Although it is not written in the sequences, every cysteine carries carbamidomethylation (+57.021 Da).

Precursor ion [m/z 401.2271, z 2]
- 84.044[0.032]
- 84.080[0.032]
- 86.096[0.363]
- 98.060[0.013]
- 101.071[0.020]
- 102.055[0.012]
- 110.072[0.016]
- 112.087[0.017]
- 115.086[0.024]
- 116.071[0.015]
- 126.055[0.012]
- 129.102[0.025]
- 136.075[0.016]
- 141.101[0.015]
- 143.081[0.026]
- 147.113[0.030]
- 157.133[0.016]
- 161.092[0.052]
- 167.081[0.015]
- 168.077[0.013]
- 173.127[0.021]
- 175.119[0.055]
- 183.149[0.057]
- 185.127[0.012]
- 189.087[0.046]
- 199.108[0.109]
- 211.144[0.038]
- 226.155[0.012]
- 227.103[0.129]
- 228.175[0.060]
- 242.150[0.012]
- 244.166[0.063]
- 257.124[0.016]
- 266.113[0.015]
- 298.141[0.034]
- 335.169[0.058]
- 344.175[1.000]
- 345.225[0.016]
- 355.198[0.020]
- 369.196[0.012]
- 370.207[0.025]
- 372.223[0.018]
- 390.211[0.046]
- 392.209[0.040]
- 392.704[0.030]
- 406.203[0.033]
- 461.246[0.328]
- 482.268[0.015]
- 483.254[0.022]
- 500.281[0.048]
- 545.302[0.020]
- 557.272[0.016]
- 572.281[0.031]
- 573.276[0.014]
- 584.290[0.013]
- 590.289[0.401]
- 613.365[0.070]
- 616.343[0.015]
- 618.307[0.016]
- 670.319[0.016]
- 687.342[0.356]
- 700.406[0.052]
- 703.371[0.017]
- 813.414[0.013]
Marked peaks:
- Imm-L/I, 86.096
- y5+, 613.365
- y2+, 244.166
- y6+, 700.406
- a2+, 161.092
- y4+, 500.281
- b2+, 189.087
- Imm-Q-NH3, 84.044
- Imm-K-NH3, 84.080
- y1+, 147.113
- y1-H2O+, 129.102
- y4-NH3+, 483.254
- y3-NH3+, 355.198
- Imm-Q, 101.071
- y3+, 372.223
- y4-H2O+, 482.268
- y2-H2O+, 226.155
Match: TSLQQPK
Confidence in the match: confident, 99%
Formula: C34H60N10O12
Mass error: +0.5 ppm
Bond coverage: 6 of 6
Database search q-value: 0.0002
Likely interfering peptide: IPEATNR [z=2] - y1+ 175.119, b2+ 211.144, y3+ 390.211, y4+ 461.246, y5+ 590.289, y6+ 687.342

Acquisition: Organism of origin: Equus caballus. Sample conditions: material: seminal plasma. Protease used: trypsin. Tandem mass spectra were obtained on Q Exactive HF by means of HCD fragmentation.